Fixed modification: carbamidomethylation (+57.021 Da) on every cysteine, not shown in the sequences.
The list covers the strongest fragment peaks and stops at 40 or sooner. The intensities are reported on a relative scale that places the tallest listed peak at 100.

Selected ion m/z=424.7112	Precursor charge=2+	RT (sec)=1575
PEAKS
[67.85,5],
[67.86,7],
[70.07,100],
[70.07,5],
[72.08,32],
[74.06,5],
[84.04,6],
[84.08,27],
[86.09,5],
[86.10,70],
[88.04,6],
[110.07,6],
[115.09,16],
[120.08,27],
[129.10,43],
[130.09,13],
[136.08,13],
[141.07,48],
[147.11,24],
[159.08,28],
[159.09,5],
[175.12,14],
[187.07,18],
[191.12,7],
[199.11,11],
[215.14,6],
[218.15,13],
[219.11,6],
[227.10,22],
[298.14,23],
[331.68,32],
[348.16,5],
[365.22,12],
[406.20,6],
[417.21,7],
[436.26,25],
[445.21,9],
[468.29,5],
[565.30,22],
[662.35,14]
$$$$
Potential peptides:
1) ADPEAFAK, 0.99
Modified residues: none | Calculated monoisotopic mass: 847.4076 Da | Precursor error: +0.3 ppm | Backbone bonds with an ion: 6 of 7 | Taxon: Arabidopsis thaliana | Residues whose order the peaks leave open: A1-D2
Fragment annotation:
70.07: imm P
84.04: imm E-H2O
84.08: imm K-NH3
88.04: imm D
120.08: imm F
129.10: y1-H2O+
130.09: y1-NH3+
147.11: y1+
159.08: a2+
187.07: b2+
191.12: internal AF-CO
199.11: internal PE-CO
218.15: y2+
219.11: internal AF
227.10: internal PE
298.14: internal PEA
331.68: y6++
348.16: internal EAF
365.22: y3+
436.26: y4+
445.21: internal PEAF
565.30: y5+
662.35: y6+

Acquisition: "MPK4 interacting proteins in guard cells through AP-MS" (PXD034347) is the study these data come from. Source species: Arabidopsis thaliana. The sample: treatment: bait: anti-FLAG immunoprecipitation; extract: anti-FLAG immunoprecipitate. For digestion, trypsin was used. The peptide ions were fragmented by HCD; the mass spectrometer was Q Exactive.